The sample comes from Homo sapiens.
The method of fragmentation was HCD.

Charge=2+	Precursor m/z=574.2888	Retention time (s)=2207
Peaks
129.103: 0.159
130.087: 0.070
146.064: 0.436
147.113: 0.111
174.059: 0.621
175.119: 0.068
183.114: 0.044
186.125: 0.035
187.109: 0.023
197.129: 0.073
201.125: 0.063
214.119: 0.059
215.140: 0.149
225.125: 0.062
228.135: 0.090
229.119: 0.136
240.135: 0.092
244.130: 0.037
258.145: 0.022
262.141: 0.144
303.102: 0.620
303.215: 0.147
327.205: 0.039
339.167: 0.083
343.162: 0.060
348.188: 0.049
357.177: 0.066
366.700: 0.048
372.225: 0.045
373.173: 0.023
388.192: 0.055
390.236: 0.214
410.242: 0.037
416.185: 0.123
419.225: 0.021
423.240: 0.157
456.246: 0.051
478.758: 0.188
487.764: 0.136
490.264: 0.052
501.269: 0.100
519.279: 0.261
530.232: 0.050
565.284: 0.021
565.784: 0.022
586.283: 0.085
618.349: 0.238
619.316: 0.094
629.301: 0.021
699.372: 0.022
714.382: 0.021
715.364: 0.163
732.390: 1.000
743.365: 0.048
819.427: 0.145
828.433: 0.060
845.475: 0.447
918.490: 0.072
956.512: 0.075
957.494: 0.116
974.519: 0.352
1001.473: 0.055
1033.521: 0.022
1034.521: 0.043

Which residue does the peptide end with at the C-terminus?
K = lysine.

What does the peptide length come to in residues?
9 residues in total.

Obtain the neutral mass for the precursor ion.
By the relation M = (m/z − 1.00728) × 2, M is 1146.563 Da.

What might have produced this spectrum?
[Acetyl]-MEINVEKDK (99%)

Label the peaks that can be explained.
732.390 → y6
174.059 → b1
303.102 → b2
845.475 → y7
146.064 → a1
974.519 → y8
519.279 → y4
618.349 → y5
390.236 → y3
478.758 → y8-H2O++
715.364 → y6-NH3
129.103 → y1-H2O
423.240 → y7++
262.141 → y2
487.764 → y8++
229.119 → internal VE
416.185 → b3
957.494 → y8-NH3
147.113 → y1
501.269 → y4-H2O
240.135 → internal EK-H2O
228.135 → internal IN
339.167 → internal EIN-H2O
956.512 → y8-H2O
130.087 → y1-NH3
357.177 → internal EIN
201.125 → internal VE-CO
343.162 → internal NVE
214.119 → internal NV
388.192 → a3
1001.473 → b8
456.246 → internal EINV
530.232 → b4
366.700 → y6++
372.225 → y3-H2O
327.205 → internal INV
244.130 → y2-H2O
186.125 → internal NV-CO
373.173 → internal EKD
258.145 → internal EK
565.784 → parent-H2O++ 13C
714.382 → y6-H2O
565.284 → parent-H2O++
629.301 → b5